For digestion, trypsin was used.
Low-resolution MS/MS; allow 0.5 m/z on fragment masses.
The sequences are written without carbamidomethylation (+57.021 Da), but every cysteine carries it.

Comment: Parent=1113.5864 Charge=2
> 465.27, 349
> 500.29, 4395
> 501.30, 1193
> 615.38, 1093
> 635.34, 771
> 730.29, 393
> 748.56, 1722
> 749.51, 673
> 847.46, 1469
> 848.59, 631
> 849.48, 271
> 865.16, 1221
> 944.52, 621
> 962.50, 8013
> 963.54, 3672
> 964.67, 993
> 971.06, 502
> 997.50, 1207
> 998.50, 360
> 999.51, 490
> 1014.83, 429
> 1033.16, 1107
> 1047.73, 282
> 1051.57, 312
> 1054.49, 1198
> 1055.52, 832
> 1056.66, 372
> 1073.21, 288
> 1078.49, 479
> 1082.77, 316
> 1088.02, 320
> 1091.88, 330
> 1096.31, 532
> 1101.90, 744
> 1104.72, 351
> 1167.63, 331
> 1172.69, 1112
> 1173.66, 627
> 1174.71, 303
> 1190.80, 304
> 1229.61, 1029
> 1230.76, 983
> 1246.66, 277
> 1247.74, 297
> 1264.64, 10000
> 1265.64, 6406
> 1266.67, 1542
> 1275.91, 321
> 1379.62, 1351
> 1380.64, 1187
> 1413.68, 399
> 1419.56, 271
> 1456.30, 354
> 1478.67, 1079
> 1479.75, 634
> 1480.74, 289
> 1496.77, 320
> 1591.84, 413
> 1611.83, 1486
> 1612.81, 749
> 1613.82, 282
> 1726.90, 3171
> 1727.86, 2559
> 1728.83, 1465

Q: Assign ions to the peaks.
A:
* 500.29 = y4
* 615.38 = y5 +D
* 730.29 = y6 +D
* 997.50 = y9 +PGI
* 1054.49 = y10 +G
* 1167.63 = y11 +L
* 1264.64 = y12 +P
* 1379.62 = y13 +D
* 1478.67 = y14 +V
* 1591.84 = y15 +L
* 1728.83 = y16 +H
* 865.16 = y16++
* 635.34 = b6
* 748.56 = b7 +L
* 847.46 = b8 +V
* 962.50 = b9 +D
* 1172.69 = b11 +PL
* 1229.61 = b12 +G
* 1496.77 = b15 +PGI
* 1611.83 = b16 +D
* 1726.90 = b17 +D
* 1246.66 = y12-H2O
* 944.52 = b9-H2O
* 1104.72 = parent-H2O++
* 501.30 = y4 13C
* 749.51 = b7 13C
* 848.59 = b8 13C
* 963.54 = b9 13C
* 998.50 = y9 13C
* 1055.52 = y10 13C
* 1173.66 = b11 13C
* 1230.76 = b12 13C
* 1265.64 = y12 13C
* 1380.64 = y13 13C
* 1479.75 = y14 13C
* 1612.81 = b16 13C
* 1727.86 = b17 13C

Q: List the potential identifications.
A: LGLVDHLVDPLGPGIDDPEVR (almost certain)

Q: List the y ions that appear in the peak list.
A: y4, y5, y6, y9, y10, y11, y12, y13, y14, y15 and y16.

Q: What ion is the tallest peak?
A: m/z 1264.64 represents y12, namely the last 12 residues (PLGPGIDDPEVR), charge 1+.